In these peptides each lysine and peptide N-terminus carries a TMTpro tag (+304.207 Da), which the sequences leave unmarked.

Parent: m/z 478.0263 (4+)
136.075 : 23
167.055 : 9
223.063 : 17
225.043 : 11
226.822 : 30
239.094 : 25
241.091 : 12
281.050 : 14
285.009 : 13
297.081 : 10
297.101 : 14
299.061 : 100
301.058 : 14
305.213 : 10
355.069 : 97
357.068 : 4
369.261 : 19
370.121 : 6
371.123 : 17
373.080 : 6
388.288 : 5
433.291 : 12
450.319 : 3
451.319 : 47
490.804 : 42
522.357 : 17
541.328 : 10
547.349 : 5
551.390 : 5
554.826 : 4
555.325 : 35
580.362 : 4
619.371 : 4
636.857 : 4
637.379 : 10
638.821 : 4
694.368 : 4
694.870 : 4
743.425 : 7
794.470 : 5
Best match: KQDEYDAK - confident, 99%
Theoretical neutral mass: 1908.0774 Da
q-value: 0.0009
Measured neutral mass: 1908.076 Da
Fragment ions:
ion	m/z
y1	451.319
y2	522.357
y3	637.379
b1^2	369.261
b2^2	433.291
b3^2	490.804
b4^2	555.325
b5^2	636.857
b6^2	694.368
y3-H2O	619.371
imm(Y)	136.075
cleaved tag	305.213
b6^2+i	694.870

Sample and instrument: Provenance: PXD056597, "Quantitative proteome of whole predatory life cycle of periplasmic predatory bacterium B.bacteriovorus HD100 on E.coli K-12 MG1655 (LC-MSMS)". The sample derives from Bdellovibrio bacteriovorus HD100. Conditions of this sample: strain: HD100 and K-12 MG1655; material: cell pellet; genotype: wild type; medium: Ca/HEPES buffer. The proteins underwent trypsin digestion. Acquisition instrument: Orbitrap Fusion Lumos.